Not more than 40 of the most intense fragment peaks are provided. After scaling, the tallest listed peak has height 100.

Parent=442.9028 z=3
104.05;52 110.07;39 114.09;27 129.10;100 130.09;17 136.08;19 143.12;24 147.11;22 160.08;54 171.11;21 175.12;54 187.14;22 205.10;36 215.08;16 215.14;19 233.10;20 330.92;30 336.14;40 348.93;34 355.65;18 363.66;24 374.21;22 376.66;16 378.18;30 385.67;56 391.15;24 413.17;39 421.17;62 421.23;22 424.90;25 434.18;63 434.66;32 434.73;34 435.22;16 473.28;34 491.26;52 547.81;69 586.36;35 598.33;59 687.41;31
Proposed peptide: MTIIIHDDGRR, probability 99%
Theoretical neutral mass: 1325.6874 Da
Mass error: -0.6 ppm
Share of listed intensity explained: 30%
From protein: K+/H+ antiporter for K+ efflux (BATR1942_02550, A0ABM5LUD9)
Position in protein: 25-35
Residues the ladder does not order: H6-R10
Ions assigned: 547.81 -> y9 2+, 598.33 -> y10 2+, 175.12 -> y1, 491.26 -> y8 2+, 104.05 -> immonium M, 110.07 -> immonium H, 205.10 -> a2, 378.18 -> y6 2+, 233.10 -> b2, 215.08 -> b2-H2O

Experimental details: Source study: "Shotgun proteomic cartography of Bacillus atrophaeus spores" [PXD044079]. Organism of origin: Bacillus atrophaeus ATCC 9372. Experimental condition: strain: ATCC 9372; material: spores; extract: SDS-PAGE single band, trypsin digest. The proteins underwent trypsin digestion. The peptides were measured on Q Exactive HF.